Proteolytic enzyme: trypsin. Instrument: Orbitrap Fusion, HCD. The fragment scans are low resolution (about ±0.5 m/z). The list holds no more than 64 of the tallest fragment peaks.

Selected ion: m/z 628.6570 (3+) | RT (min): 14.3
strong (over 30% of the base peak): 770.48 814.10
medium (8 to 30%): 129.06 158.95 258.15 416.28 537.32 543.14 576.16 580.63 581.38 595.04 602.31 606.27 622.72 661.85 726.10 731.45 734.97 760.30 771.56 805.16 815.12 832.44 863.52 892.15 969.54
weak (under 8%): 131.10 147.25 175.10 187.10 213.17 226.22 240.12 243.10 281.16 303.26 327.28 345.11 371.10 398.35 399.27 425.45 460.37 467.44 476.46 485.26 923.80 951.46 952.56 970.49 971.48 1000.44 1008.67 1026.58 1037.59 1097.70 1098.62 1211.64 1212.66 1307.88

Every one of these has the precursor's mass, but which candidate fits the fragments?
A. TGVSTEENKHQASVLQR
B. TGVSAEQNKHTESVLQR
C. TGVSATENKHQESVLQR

B, which is TGVSAEQNKHTESVLQR. Ion matches (b and y): 14 for A, 19 for B and 14 for C.

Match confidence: 0.99
Peak labels: 814.10 y14²⁺, 770.48 y13²⁺, 969.54 y8, 158.95 b2, 734.97 b14²⁺ or y12²⁺, 622.72 precursor-H2O³⁺, 832.44 y7, 543.14 y14³⁺, 576.16 y15³⁺, 602.31 y5, 726.10 y12-H2O²⁺ or b14-H2O²⁺, 258.15 b3, 863.52 y15²⁺, 595.04 y16³⁺, 892.15 y16²⁺, 731.45 y6, 416.28 y3, 606.27 y10²⁺, 131.10 a2, 175.10 y1, 970.49 y8 iso1, 485.26 y8²⁺, 240.12 b3-H2O, 345.11 b4, 327.28 b4-H2O, 1211.64 y10, 951.46 y8-H2O, 303.26 y2, 1097.70 y9, 1098.62 y9 iso1, 1212.66 y10 iso1